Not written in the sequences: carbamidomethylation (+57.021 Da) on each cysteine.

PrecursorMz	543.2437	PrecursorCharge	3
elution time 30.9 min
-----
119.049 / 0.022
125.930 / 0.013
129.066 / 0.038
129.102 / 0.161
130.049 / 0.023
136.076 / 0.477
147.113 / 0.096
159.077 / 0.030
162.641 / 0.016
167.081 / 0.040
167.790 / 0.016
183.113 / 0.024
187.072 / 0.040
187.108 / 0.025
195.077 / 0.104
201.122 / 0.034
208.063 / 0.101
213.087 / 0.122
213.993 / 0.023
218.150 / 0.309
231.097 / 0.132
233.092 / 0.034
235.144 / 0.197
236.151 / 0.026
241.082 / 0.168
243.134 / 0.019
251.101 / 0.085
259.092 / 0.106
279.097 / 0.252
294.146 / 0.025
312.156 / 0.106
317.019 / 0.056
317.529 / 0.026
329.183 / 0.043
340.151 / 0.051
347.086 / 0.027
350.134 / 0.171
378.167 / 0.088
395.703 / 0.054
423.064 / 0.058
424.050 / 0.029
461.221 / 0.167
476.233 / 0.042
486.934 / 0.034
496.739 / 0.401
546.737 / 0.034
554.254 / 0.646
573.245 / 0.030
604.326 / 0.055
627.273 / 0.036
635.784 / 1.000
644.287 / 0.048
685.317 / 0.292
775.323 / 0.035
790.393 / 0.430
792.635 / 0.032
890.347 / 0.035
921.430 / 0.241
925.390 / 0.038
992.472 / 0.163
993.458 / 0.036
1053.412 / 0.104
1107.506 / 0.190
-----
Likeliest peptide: EQ[+0.9840]VYDAMGEKEEAK 0.99
Mods: deamidation on Q2 | Molecular formula: C68H106N16O28S | Theoretical neutral mass: 1626.7083 Da | From protein: Nuclear autoantigenic sperm protein (NASP, P49321) | Position in protein: 145-158 | Species: Homo sapiens
Ions assigned: y11++ = 635.78, y10++ = 554.25, immonium Y = 136.08, y7 = 790.39, y9++ = 496.74, y2 = 218.15, y12++ = 685.32, internal YD = 279.10, y8 = 921.43, y10 = 1107.51, internal YDA = 350.13, b2-H2O = 241.08, y8++ = 461.22, y9 = 992.47, y1-H2O = 129.10, a2 = 231.10, b2 = 259.09, y1 = 147.11, internal VYD = 378.17, internal YD-CO = 251.10, y5 = 604.33, y7++ = 395.70, b3-H2O = 340.15, y3-H2O = 329.18, y4 = 476.23, internal DA = 187.07, y11-NH3++ = 627.27, y2-NH3 = 201.12, internal DA-CO = 159.08

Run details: Species: Homo sapiens. The proteins had been digested by trypsin. The technique used to fragment the peptides was HCD.